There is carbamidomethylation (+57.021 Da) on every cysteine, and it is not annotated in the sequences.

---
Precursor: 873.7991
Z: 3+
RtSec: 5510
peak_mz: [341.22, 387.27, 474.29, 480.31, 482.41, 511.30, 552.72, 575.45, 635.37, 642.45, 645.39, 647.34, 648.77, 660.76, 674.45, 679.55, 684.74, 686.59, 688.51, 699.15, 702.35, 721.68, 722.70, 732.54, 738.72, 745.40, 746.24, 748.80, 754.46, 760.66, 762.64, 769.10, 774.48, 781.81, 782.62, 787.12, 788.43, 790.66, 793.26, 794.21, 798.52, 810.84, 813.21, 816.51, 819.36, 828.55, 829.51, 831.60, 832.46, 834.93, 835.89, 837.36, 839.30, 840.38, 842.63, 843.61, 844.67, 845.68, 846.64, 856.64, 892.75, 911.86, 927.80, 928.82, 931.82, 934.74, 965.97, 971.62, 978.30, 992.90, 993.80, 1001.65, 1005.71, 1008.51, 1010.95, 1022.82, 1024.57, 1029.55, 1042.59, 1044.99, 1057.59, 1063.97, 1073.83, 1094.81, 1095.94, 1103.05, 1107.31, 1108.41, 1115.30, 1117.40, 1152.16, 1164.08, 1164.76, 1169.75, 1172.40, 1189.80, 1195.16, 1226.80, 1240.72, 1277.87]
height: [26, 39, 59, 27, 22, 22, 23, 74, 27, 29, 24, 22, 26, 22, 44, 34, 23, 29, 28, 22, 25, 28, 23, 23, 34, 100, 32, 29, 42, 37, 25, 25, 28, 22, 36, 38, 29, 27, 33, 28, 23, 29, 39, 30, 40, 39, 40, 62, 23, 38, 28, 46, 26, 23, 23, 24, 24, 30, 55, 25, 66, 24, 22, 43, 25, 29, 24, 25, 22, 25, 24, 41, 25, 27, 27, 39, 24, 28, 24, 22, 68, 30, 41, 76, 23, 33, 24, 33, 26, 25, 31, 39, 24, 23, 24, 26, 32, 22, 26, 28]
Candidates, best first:
1) YLTWGPLPEPGQSVTTFAVTSVLR	99%
Modifications: none
Molecular formula: C122H187N29O35
Precursor error: +0.4 ppm
Intensity explained: 25%
Peak identities: {"y3": 387.27, "y4": 474.29, "y5": 575.45, "y6": 674.45, "y7": 745.40, "y7 M+1": 746.24, "b7": 831.60, "b7 M+1": 832.46, "y16²⁺": 846.64, "y8": 892.75, "b9": 1057.59, "b20²⁺": 1073.83, "y10": 1094.81, "y10 M+1": 1095.94, "b21²⁺": 1117.40, "y22²⁺": 1172.40}

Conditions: The sample comes from Ovis aries. The sample: strain: Ile-de-France; material: granulosa cells from preovulatory follicles; fraction: gel band 2. Proteins were subjected to digestion with trypsin. Note that the instrument was LTQ Orbitrap Velos. MS2 resolution: low (0.5 m/z tolerance).